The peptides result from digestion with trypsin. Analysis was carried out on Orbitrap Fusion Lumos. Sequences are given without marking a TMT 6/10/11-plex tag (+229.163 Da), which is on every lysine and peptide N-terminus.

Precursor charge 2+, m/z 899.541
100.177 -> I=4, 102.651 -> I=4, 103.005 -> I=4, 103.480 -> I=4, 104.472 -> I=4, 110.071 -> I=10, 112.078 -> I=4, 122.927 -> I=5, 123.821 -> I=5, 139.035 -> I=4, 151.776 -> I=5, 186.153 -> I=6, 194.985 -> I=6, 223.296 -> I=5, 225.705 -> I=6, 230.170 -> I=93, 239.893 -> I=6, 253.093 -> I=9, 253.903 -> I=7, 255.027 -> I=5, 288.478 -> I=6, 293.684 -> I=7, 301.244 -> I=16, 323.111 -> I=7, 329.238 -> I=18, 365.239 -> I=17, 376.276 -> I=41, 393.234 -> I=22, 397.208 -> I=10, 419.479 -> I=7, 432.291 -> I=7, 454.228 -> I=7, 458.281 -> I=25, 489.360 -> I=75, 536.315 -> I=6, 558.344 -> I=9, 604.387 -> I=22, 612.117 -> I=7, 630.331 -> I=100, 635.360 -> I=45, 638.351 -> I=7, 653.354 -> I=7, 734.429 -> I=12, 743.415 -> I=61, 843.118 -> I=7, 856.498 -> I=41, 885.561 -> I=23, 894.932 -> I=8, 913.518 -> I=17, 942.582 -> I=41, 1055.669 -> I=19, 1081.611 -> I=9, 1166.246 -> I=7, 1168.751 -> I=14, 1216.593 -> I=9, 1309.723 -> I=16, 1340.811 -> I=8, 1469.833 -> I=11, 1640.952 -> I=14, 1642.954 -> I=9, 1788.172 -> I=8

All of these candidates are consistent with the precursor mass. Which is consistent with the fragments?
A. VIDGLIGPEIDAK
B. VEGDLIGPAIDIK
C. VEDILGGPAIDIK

B, i.e. VEGDLIGPAIDIK. Matched b and y fragment ions: 4 for A, 17 for B and 13 for C.

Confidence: 99%
Fragment assignments: 230.170 -> cleaved tag, 301.244 -> a(1), 329.238 -> b(1), 376.276 -> y(1), 397.208 -> int(PAID), 458.281 -> b(2), 489.360 -> y(2), 604.387 -> y(3), 630.331 -> b(4), 743.415 -> b(5), 856.498 -> b(6), 885.561 -> y(6), 913.518 -> b(7), 942.582 -> y(7), 1055.669 -> y(8), 1081.611 -> b(9), 1168.751 -> y(9), 1309.723 -> b(11), 1340.811 -> y(11), 1469.833 -> y(12)